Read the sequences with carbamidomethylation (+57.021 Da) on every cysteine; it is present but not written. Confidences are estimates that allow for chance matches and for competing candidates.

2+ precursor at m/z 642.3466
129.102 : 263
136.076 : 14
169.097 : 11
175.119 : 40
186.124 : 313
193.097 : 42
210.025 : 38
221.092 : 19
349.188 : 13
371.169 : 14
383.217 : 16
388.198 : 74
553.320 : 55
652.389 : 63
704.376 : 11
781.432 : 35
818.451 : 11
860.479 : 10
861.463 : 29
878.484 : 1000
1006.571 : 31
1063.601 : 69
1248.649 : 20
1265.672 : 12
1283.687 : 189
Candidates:
1. GYGKPEVGIAHR, 99%
PTMs: none
Precursor mass error: +0.3 ppm
Share of listed intensity explained: 84%
Bonds covered: 8 of 11
Source protein: Hsp20/alpha crystallin superfamily protein (ACA1_323370, L8H320)
Position in protein: 24-35
Taxon: Acanthamoeba castellanii
Stretches of unproven order: G1-Y2, G8-I9, A10-H11
Peaks accounted for: [(878.484, "y8"), (186.124, "GK internal"), (1283.687, "p"), (388.198, "b4-H2O"), (1063.601, "y10"), (652.389, "y6"), (553.320, "y5"), (193.097, "a2"), (175.119, "y1"), (781.432, "y7"), (1006.571, "y9"), (861.463, "y8-NH3"), (221.092, "b2"), (383.217, "y3"), (136.076, "Imm-Y"), (349.188, "YGK internal"), (860.479, "y8-H2O")]

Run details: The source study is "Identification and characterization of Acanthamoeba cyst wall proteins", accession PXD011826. The sample material stems from Acanthamoeba castellanii str. Neff. Conditions of this sample: strain: Neff; material: purified mature cyst walls. The digesting enzyme was trypsin.